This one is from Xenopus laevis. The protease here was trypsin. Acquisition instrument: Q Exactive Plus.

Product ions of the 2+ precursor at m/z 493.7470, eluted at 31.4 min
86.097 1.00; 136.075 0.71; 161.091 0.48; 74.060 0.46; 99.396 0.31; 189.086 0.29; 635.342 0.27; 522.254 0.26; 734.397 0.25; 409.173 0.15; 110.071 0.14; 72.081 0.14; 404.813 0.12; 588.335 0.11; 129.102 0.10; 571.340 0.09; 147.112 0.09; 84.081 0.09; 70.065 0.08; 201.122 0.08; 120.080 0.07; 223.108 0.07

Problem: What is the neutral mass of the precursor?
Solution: 985.479 Da, calculated as (m/z − 1.00728) × 2.

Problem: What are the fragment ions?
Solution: y1 +K (147.11), y3 +M(+15.99)D (409.17), y4 +L (522.25), y5 +I (635.34), b2 +TS (189.09), y1-H2O (129.10), y5-CH4SO (571.34), a1 (74.06), a2 (161.09), imm(K-NH3) (84.08), imm(L/I) (86.10), imm(Y) (136.08)

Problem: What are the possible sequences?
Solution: TSYILM(+15.99)DK
Chance of being right: 0.99
Could also be: -